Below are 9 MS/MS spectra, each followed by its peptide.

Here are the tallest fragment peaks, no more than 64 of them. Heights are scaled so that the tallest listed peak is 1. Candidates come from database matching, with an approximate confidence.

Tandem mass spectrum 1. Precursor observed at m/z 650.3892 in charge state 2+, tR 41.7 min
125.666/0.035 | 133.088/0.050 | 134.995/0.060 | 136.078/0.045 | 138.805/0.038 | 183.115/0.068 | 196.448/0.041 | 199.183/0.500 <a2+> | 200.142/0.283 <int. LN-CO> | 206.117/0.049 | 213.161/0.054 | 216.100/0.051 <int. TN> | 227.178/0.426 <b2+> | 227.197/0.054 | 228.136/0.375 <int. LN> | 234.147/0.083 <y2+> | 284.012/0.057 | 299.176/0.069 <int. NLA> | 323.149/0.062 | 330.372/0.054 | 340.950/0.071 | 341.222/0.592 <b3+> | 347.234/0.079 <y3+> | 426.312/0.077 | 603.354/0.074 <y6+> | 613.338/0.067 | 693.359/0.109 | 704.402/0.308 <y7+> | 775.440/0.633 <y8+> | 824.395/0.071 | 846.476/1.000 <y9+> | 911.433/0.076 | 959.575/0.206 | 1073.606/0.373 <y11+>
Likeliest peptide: LLNLAATNAAISK
P(correct): 99%
From protein: SLIT-ROBO Rho GTPase-activating protein 3 (SRGAP3, O43295)
Observed mass: 1298.764 Da
Order not fixed by the main ion series: N8-A10, S12-K13

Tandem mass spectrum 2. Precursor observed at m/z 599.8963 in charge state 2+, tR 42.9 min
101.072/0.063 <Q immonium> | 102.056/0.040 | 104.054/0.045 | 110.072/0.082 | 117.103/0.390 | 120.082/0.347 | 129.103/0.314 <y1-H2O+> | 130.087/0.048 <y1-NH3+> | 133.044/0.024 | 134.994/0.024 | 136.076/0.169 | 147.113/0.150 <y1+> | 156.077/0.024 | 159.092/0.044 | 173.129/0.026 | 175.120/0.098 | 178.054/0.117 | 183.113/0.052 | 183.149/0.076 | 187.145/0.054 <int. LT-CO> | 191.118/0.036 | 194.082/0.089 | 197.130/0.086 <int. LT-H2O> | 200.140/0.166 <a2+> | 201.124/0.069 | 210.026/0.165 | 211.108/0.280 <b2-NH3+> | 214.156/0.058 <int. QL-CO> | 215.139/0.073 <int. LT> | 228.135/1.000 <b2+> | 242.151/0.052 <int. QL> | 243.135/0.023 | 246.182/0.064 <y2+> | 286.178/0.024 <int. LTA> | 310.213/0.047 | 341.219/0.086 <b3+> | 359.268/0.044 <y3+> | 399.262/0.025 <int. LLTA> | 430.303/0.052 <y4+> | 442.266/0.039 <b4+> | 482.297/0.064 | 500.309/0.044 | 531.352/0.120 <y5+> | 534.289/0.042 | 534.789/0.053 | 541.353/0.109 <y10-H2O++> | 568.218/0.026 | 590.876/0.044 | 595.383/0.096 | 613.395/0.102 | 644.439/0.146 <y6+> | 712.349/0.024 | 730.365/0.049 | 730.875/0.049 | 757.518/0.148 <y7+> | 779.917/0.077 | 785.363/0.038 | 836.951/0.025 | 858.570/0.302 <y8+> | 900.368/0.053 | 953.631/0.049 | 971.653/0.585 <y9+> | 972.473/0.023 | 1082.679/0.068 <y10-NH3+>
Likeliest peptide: VQLTLLTAIVK
P(correct): 99%
From protein: AP-2 complex subunit beta (AP2B1, P63010)
Observed mass: 1197.778 Da
Order not fixed by the main ion series: V1-Q2

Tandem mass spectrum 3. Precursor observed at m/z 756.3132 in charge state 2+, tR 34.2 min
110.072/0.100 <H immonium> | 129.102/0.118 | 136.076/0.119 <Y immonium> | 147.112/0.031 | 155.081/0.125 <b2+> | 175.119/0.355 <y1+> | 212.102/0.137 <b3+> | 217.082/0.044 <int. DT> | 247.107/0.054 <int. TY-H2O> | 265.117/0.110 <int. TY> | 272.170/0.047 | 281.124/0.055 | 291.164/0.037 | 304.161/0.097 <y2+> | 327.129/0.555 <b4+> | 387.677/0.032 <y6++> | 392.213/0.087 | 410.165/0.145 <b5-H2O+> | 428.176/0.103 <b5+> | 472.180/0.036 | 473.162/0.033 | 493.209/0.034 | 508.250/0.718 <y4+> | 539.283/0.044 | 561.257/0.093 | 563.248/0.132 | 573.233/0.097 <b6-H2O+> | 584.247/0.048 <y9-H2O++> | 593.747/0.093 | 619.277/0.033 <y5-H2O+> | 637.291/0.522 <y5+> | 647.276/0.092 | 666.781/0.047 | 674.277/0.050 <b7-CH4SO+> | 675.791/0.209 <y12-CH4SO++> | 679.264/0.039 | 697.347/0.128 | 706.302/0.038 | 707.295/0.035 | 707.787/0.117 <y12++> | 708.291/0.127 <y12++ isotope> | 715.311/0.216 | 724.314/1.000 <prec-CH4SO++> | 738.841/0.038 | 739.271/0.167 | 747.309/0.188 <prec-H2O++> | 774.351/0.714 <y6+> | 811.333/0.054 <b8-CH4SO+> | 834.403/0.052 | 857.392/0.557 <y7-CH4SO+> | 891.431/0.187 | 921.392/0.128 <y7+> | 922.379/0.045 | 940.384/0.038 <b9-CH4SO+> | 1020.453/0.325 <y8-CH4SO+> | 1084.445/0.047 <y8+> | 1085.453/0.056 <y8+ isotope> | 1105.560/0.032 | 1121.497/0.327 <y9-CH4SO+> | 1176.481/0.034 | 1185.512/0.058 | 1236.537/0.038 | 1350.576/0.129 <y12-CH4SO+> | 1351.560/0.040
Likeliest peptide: PGGDTYM[Oxidation]HEGFER
P(correct): 99%
From protein: Anthrax toxin receptor 1 (ANTXR1, Q9H6X2)
Observed mass: 1510.612 Da
Order not fixed by the main ion series: G10-F11

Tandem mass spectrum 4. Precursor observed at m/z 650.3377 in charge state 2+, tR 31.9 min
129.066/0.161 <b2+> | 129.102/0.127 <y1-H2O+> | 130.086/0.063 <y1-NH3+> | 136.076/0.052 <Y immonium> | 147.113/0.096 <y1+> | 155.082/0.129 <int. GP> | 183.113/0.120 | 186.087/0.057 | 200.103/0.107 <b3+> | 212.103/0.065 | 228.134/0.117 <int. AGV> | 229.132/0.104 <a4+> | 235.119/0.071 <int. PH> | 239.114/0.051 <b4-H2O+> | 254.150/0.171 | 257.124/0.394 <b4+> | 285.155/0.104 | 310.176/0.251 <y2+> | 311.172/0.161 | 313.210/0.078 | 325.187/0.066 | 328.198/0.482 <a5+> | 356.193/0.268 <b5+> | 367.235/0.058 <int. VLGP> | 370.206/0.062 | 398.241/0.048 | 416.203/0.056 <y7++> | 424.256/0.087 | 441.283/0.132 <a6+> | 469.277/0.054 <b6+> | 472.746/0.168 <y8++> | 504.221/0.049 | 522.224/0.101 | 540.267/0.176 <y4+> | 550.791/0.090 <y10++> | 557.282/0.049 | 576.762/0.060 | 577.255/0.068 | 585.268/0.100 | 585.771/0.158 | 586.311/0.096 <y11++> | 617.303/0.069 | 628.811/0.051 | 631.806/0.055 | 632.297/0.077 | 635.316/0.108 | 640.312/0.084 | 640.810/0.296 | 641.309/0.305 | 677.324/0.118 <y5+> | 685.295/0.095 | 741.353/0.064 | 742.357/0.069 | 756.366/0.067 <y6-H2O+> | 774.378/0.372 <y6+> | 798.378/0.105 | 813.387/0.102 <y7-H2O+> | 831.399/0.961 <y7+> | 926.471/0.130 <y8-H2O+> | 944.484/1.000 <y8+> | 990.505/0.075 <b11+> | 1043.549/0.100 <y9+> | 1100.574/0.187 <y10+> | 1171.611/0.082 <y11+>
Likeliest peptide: GAAGVLGPHTEYK
P(correct): 99%
From protein: Thiamine-triphosphatase (THTPA, Q9BU02)
Observed mass: 1298.661 Da
Order not fixed by the main ion series: G1-A2, T10-E11

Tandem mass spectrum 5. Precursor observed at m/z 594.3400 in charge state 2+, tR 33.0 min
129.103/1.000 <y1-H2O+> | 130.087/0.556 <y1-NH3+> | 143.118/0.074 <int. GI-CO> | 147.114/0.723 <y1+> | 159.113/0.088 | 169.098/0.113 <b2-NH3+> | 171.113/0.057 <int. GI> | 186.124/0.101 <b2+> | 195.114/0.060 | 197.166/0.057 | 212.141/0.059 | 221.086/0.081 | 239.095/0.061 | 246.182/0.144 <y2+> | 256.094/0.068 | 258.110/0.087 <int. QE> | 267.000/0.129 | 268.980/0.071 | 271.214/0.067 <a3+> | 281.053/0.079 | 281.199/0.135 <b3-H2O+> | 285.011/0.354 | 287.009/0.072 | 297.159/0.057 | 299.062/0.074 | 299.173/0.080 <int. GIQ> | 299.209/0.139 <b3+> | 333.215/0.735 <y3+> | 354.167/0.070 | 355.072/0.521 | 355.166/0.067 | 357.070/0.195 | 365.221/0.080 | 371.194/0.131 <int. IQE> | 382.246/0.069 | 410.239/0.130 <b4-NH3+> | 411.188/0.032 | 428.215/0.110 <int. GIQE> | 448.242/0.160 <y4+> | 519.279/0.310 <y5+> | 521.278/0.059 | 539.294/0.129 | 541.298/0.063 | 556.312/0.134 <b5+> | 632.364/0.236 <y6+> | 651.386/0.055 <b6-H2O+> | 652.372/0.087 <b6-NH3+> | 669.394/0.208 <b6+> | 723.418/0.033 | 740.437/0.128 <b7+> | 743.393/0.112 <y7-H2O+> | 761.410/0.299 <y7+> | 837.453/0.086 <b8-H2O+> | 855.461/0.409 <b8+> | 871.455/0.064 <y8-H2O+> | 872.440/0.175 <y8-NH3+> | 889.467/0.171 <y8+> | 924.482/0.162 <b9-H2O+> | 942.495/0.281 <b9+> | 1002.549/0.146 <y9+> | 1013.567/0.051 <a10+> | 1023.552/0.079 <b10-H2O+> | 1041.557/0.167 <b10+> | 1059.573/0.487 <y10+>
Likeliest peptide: KGIQEIADSVK
P(correct): 99%
From protein: Pyruvate dehydrogenase protein X component, mitochondrial (PDHX, O00330)
Observed mass: 1186.665 Da
Order not fixed by the main ion series: none

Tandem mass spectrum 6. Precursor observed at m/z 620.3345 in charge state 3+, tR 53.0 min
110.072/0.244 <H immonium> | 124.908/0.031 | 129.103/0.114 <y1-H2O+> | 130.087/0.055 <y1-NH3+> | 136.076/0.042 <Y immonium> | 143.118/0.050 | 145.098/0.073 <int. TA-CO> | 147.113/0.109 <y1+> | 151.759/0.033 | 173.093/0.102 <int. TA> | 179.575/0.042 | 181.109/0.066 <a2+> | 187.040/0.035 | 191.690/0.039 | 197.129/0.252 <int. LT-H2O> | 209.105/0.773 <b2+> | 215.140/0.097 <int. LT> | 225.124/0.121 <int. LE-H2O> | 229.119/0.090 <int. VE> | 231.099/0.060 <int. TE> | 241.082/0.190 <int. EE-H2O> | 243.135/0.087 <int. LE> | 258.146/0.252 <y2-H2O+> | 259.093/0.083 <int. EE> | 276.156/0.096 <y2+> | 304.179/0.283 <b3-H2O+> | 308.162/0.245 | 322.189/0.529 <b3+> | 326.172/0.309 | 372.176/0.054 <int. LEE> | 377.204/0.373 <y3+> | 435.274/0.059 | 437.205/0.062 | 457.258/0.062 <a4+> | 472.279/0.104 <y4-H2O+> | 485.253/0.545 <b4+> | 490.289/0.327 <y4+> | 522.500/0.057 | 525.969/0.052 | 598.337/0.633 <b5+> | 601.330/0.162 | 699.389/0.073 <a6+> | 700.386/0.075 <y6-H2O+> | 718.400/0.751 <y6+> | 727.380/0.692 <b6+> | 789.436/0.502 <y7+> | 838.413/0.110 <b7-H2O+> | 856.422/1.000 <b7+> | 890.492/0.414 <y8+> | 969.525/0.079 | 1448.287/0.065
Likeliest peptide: HAIYLEELTAVELTEK
P(correct): 99%
From protein: Alpha-globin transcription factor CP2 (TFCP2, Q12800)
Observed mass: 1857.982 Da
Order not fixed by the main ion series: H1-A2, V11-E12

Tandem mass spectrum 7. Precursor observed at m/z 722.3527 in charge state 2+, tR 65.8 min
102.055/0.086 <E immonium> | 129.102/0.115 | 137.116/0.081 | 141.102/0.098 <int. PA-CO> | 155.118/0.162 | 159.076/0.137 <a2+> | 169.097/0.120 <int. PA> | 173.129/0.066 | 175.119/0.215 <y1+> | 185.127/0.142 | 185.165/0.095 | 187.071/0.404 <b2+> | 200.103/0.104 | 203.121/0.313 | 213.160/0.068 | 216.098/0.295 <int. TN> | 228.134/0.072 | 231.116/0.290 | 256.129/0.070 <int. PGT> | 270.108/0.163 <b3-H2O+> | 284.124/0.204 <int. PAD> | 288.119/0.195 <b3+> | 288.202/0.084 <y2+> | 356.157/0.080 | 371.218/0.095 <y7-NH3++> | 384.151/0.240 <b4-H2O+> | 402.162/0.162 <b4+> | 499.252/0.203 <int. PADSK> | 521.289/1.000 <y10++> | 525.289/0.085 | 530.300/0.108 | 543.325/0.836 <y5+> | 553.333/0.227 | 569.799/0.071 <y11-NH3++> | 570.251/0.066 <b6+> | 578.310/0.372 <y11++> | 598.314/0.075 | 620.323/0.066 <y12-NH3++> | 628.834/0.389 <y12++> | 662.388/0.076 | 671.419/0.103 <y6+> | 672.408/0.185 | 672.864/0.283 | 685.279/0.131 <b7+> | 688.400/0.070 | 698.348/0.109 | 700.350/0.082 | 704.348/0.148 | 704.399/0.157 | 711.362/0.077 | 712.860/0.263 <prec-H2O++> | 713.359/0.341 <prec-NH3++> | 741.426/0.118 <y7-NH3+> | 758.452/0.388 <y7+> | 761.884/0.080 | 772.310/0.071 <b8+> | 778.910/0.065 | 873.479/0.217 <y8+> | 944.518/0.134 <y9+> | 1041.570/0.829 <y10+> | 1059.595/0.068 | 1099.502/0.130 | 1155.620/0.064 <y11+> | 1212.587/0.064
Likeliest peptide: GETNPADSKPGTIR picked at isotope +1
P(correct): 90%
Observed mass: 1442.691 Da (M+1 peak)
Order not fixed by the main ion series: G1-E2, P10-T12

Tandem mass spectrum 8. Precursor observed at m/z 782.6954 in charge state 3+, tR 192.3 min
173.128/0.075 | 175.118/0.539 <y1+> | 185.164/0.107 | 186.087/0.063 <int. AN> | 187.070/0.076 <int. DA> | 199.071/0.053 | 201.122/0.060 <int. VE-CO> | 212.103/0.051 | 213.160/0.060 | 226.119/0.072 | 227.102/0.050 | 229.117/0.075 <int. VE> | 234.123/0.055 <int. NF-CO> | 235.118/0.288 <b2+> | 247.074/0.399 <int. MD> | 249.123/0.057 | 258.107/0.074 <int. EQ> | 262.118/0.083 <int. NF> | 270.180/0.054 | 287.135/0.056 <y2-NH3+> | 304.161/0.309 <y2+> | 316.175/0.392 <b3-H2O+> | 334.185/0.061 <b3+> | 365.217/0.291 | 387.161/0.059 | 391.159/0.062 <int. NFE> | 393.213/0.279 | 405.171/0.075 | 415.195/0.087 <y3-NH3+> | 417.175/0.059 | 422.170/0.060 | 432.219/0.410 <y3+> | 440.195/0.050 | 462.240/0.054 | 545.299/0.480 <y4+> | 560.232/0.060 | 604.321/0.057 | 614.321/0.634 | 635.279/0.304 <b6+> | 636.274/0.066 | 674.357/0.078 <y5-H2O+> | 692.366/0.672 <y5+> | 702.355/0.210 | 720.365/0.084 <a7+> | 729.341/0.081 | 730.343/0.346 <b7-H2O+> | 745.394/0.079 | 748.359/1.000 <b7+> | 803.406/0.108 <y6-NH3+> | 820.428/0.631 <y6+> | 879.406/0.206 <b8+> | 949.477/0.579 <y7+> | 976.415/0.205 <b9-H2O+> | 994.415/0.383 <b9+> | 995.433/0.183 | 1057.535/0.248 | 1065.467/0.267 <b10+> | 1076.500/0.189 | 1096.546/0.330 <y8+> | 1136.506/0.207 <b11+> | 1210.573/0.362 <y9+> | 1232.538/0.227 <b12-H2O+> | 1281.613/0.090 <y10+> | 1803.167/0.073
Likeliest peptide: HPVEDGIMDAANFEQFLQER
P(correct): 99%
From protein: Large ribosomal subunit protein eL22 (RPL22, P35268)
Observed mass: 2345.064 Da
Order not fixed by the main ion series: H1-P2, E4-G6

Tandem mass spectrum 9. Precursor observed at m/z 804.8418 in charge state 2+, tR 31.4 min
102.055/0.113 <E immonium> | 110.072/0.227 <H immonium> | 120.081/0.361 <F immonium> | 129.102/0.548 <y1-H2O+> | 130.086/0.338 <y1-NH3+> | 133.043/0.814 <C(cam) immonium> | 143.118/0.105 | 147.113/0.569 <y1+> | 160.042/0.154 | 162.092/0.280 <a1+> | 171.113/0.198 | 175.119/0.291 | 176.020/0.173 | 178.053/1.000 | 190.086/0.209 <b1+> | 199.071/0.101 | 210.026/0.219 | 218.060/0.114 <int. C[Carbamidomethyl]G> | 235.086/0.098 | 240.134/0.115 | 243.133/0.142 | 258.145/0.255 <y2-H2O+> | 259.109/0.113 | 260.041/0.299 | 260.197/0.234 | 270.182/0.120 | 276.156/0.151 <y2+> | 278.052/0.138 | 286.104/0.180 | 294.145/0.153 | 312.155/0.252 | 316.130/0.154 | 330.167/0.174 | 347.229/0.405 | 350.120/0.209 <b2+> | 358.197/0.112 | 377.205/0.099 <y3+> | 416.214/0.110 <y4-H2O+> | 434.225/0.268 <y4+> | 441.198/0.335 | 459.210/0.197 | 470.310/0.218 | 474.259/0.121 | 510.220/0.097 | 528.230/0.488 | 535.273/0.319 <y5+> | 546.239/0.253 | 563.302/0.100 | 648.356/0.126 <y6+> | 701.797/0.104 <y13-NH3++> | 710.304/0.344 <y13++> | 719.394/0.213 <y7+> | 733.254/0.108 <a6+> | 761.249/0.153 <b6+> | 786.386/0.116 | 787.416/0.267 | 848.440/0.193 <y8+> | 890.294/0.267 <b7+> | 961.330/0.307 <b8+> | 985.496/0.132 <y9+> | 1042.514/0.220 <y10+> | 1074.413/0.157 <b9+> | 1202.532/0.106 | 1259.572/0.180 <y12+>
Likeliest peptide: [Acetyl]-FC[Carbamidomethyl]GC[Carbamidomethyl]GHEALTGTEK
P(correct): 99%
From protein: Myelin proteolipid protein (PLP1, P60201)
Observed mass: 1607.669 Da
Order not fixed by the main ion series: G3-C4

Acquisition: Taxon: Homo sapiens. The technique used to fragment the peptides was HCD.